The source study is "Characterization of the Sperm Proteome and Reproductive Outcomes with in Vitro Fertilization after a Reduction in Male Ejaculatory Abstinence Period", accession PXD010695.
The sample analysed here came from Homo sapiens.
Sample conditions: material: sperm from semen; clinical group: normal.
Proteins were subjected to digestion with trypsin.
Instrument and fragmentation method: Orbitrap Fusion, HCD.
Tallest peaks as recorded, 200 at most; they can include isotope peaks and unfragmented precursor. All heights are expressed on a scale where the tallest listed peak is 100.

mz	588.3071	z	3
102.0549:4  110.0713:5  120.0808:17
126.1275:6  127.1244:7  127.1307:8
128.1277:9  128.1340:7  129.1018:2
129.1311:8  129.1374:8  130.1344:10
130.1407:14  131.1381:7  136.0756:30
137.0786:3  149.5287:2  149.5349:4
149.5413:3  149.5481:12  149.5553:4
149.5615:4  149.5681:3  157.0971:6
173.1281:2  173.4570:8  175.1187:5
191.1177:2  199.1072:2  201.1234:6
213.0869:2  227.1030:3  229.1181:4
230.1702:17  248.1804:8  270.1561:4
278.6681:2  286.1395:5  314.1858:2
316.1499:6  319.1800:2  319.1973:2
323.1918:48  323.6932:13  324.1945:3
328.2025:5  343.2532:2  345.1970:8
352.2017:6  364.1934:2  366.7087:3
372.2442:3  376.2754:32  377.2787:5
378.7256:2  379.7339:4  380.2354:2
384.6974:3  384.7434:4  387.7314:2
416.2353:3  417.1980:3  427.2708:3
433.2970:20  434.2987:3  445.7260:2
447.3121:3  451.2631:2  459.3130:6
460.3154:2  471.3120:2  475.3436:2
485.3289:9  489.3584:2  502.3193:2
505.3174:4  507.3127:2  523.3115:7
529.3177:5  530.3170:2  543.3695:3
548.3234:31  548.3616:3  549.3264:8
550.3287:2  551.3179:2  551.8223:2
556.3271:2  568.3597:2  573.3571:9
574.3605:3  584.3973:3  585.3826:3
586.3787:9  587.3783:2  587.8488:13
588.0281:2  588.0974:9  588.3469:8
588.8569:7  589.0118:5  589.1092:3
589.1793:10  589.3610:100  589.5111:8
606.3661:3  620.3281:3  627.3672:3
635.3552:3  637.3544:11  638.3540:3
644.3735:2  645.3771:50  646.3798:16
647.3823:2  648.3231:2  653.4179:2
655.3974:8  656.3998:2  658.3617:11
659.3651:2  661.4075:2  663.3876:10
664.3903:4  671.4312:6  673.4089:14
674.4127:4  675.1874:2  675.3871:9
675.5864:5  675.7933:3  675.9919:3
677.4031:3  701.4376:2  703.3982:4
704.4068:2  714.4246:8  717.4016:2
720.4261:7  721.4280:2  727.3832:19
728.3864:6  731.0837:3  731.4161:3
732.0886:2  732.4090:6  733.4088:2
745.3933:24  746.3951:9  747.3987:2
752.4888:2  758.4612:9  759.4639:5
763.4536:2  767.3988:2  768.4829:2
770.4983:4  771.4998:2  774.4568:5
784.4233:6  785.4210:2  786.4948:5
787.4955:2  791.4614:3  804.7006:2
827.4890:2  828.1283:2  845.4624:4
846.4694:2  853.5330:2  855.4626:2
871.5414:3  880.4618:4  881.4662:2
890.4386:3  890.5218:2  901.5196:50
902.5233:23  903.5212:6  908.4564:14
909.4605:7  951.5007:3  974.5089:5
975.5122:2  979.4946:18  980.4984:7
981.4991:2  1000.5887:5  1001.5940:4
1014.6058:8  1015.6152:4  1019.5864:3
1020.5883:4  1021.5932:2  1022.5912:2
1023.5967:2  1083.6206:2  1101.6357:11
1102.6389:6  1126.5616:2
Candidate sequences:
1) (+229.16)-N(+0.98)ALESYAFNM(+15.99)K(+229.16) - near certain, 99%
Formula: C73[13C]8H125N15[15N]2O24S
Explained intensity: 32%
Cleavages seen: 10 of 10
Fragment assignments:
376.2754	y(1)
523.3115	y(2)
637.3544	y(3)
319.1800	y(3)++
784.4233	y(4)
855.4626	y(5)
345.1970	b(1)
416.2353	b(2)
529.3177	b(3)
658.3617	b(4)
745.3933	b(5)
908.4564	b(6)
979.4946	b(7)
1126.5616	b(8)
459.3130	y(2)-CH4SO
573.3571	y(3)-CH4SO
620.3281	y(3)-NH3
720.4261	y(4)-CH4SO
767.3988	y(4)-NH3
791.4614	y(5)-CH4SO
727.3832	b(5)-H2O
890.4386	b(6)-H2O
717.4016	a(5)
880.4618	a(6)
951.5007	a(7)
102.0549	immonium E
120.0808	immonium F
136.0756	immonium Y
230.1702	whole tag
126.1275	reporter ion
127.1244	reporter ion
127.1307	reporter ion
128.1277	reporter ion
128.1340	reporter ion
129.1311	reporter ion
129.1374	reporter ion
130.1344	reporter ion
130.1407	reporter ion
131.1381	reporter ion
137.0786	immonium Y M+1
377.2787	y(1) M+1
460.3154	y(2)-CH4SO M+1
530.3170	b(3) M+1
574.3605	y(3)-CH4SO M+1
638.3540	y(3) M+1
659.3651	b(4) M+1
721.4280	y(4)-CH4SO M+1
728.3864	b(5)-H2O M+1
746.3951	b(5) M+1
747.3987	b(5) M+2
785.4210	y(4) M+1
881.4662	a(6) M+1
909.4605	b(6) M+1
980.4984	b(7) M+1
981.4991	b(7) M+2